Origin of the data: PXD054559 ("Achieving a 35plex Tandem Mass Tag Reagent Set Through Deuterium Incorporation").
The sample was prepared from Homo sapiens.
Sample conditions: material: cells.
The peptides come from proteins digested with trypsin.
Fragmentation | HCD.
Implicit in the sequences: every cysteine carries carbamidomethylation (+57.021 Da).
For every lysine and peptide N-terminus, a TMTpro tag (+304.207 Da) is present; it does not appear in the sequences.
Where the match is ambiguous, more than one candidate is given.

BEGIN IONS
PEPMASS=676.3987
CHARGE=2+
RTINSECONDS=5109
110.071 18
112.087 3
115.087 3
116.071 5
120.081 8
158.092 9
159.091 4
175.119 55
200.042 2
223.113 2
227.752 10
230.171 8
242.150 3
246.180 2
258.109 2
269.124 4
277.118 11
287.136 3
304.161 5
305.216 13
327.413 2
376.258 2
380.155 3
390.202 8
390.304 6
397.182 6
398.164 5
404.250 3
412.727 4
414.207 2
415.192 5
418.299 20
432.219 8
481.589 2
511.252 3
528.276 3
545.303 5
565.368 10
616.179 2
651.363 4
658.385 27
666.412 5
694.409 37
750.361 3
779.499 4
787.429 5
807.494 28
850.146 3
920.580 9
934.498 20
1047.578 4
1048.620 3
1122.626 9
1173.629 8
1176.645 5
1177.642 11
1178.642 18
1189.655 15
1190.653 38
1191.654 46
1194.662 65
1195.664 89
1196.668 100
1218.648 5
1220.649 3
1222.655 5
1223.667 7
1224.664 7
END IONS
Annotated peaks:
175.12 → y1
304.16 → y2
432.22 → y3
545.30 → y4
658.39 → y5
787.43 → y6
934.50 → y7
418.30 → b1
565.37 → b2
694.41 → b3
807.49 → b4
920.58 → b5
158.09 → y1-NH3
287.14 → y2-NH3
414.21 → y3-H2O
415.19 → y3-NH3
528.28 → y4-NH3
390.30 → a1
666.41 → a3
779.50 → a4
390.20 → internal FEI
112.09 → R-NH3 immonium
120.08 → F immonium
305.22 → intact tag
First choice: IFEILQER (very strong)
Mass error: -0.3 ppm; Source protein: E3 ubiquitin-protein ligase HECW2 (HECW2, Q9P2P5); Protein positions: 1094-1101; Taxon: Homo sapiens; Measured neutral mass: 1350.783 Da; Cleavage: one end was not made by the enzyme